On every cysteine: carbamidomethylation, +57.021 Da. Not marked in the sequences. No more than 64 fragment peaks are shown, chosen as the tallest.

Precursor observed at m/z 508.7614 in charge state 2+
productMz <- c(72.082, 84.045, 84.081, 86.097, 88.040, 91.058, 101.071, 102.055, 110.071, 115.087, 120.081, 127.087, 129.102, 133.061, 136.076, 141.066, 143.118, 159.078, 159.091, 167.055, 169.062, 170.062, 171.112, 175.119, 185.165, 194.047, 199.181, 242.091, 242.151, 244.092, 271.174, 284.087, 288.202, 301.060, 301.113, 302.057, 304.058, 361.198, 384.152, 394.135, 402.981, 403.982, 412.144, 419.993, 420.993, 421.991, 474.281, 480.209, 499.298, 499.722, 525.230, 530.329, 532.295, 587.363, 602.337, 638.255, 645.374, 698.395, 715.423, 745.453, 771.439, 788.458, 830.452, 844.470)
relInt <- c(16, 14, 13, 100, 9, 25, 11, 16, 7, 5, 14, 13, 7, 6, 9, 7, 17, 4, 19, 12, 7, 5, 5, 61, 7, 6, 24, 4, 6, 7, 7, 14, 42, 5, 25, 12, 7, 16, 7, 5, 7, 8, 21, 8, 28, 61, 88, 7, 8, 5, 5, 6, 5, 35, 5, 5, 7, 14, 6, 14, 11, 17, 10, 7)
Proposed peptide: EGDQLWLR, probability 99%
PTMs: none
Molecular formula: C45H69N13O14
Calculated mass: 1015.5087 Da
Precursor error: -0.4 ppm
From protein: Porphobilinogen deaminase (hemC, Q60169)
Position in protein: 253-260
Explained peaks: imm. E-H2O (84.05), imm. L/I (86.10), imm. D (88.04), imm. Q (101.07), a1 (102.06), a2 (159.08), imm. W (159.09), b2-H2O (169.06), y1 (175.12), int(QL) (242.15), int(DQ) (244.09), y2-NH3 (271.17), b3-H2O (284.09), y2 (288.20), int(GDQ) (301.11), b4-H2O (412.14), y3 (474.28), b5-H2O (525.23), y4 (587.36), y5-NH3 (698.40), y5 (715.42), y6 (830.45)

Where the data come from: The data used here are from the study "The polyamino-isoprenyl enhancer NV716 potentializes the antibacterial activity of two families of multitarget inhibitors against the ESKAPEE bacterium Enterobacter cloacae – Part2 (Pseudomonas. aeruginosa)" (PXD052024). Sampled organism(s): Pseudomonas aeruginosa BWHPSA046. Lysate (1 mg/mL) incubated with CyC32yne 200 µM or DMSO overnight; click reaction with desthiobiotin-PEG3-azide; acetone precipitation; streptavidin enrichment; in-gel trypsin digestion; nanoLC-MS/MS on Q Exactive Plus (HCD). Experimental condition: strain: PAO1; material: total cell lysate; extract: streptavidin enrichment of desthiobiotin-clicked proteins. The protein sample was treated with trypsin for digestion. MS/MS acquired on Q Exactive Plus. Note that fragments of known charge are reported as if singly charged.